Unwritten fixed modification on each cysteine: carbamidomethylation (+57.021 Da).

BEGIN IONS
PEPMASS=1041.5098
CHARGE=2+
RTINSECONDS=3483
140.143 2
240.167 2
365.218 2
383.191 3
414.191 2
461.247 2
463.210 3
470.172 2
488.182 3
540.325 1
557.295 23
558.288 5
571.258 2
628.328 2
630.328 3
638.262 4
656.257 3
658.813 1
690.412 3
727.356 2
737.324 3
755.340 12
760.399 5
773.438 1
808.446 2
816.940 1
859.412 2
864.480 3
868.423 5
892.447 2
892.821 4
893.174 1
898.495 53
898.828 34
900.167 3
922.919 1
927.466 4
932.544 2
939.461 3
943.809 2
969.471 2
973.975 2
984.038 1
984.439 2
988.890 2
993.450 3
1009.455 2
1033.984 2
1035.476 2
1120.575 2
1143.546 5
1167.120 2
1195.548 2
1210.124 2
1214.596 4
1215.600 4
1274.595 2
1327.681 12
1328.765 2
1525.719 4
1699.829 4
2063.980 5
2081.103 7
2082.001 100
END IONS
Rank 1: EGWDPAVLASEGLEAPPSEK 90%
Modifications: none
Molecular formula: C92H140N22O33
Monoisotopic mass: 2080.9953 Da
Error: +4.7 ppm
Explained intensity: 49%
Bonds covered: 6 of 19
Order not fixed by the main ion series: E1-D4, P5-V7, S10-E14, P16-K20
Fragment ions: 557.30: y5; 628.33: y6; 1143.55: y11; 1214.60: y12; 1327.68: y13; 488.18: b4; 755.34: b7; 868.42: b8; 939.46: b9; 1525.72: b15; 470.17: b4-H2O; 638.26: b6-H2O; 737.32: b7-H2O; 2082.00: parent; 383.19: internal-DPAV; 1215.60: y12 isotope

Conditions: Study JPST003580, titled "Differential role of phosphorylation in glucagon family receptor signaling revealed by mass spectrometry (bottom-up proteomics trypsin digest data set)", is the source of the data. The analysed material came from Homo sapiens. The sample: strain: FreeStyle 293-F; material: cells; treatment: glucagon (1-29); dose: 1 µM; time: 10 min. The sample was digested using trypsin.